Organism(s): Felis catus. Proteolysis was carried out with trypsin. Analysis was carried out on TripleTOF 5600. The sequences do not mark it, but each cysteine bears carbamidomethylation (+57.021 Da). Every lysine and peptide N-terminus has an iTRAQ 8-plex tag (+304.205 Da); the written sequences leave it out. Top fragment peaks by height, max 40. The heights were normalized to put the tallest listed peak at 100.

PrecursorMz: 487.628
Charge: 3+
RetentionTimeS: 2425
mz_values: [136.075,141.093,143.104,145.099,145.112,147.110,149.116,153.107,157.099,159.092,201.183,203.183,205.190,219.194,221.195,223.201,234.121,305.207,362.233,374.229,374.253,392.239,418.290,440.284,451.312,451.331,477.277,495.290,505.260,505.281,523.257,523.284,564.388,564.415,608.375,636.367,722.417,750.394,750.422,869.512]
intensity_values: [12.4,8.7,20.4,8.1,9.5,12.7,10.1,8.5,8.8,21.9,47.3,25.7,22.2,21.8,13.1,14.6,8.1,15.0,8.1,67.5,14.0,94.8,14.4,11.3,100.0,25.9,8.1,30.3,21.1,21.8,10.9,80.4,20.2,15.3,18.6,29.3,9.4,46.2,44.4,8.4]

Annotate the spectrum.
451.312 = y1, 392.239 = b1, 523.284 = b2, 636.367 = b3, 750.422 = b4, 505.281 = b2-H2O, 495.290 = a2, 608.375 = a3, 722.417 = a4

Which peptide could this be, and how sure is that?
SMLNFLK
Match confidence: high

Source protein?
HECT-type E3 ubiquitin transferase (HUWE1, A0ABI7WBH8), residues 555 to 561.